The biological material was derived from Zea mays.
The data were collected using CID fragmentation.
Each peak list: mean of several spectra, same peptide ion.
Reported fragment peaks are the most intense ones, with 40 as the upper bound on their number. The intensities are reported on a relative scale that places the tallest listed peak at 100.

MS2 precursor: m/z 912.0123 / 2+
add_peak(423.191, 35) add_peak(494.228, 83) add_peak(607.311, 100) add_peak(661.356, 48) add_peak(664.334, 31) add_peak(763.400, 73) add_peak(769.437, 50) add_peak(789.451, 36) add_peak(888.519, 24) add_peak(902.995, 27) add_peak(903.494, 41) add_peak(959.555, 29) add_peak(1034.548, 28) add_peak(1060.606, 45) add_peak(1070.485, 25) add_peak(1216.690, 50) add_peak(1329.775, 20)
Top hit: GLDHAIGVTAVKPIFER (confidence 0.99)
Molecular formula: C83H135N23O23 | Bond coverage: 10 of 16 | Stretches of unproven order: G1-D3, P13-R17
Assignments:
| m/z | ion |
|---|---|
| 607.31 | b6+ |
| 494.23 | b5+ |
| 763.40 | b8+ |
| 769.44 | y14++ |
| 1216.69 | y11+ |
| 661.36 | y5+ |
| 1060.61 | y9+ |
| 903.49 | precursor-NH3++ |
| 789.45 | y6+ |
| 423.19 | b4+ |
| 664.33 | b7+ |
| 959.56 | y8+ |
| 1034.55 | b11+ |
| 903.00 | precursor-H2O++ |
| 888.52 | y7+ |
| 1329.78 | y12+ |